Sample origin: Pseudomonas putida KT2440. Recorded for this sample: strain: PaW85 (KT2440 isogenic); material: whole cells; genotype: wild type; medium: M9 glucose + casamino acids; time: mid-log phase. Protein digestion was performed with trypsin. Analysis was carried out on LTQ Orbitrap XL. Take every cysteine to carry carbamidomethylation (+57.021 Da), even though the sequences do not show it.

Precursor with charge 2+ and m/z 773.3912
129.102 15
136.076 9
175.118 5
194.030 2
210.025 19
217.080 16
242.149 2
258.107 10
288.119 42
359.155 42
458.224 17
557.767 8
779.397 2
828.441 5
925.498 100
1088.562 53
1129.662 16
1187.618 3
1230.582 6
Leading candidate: TDAAVYPPQEVLDK, 90%
Modified residues: none
Formula: C69H108N16O24
Theoretical neutral mass: 1544.7722 Da
Precursor mass error: -2.8 ppm
Matched intensity: 84%
Backbone bonds with an ion: 6 of 13
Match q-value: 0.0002
Measured neutral mass: 1544.768 Da
Residues whose order the peaks leave open: T1-D2, P8-K14
Marked peaks: y8 (925.498); y9 (1088.562); b3 (288.119); b4 (359.155); b5 (458.224); b2 (217.080); y1-H2O (129.102); int QE (258.107); imm. Y (136.076); y7 (828.441); y10 (1187.618); int AAV (242.149)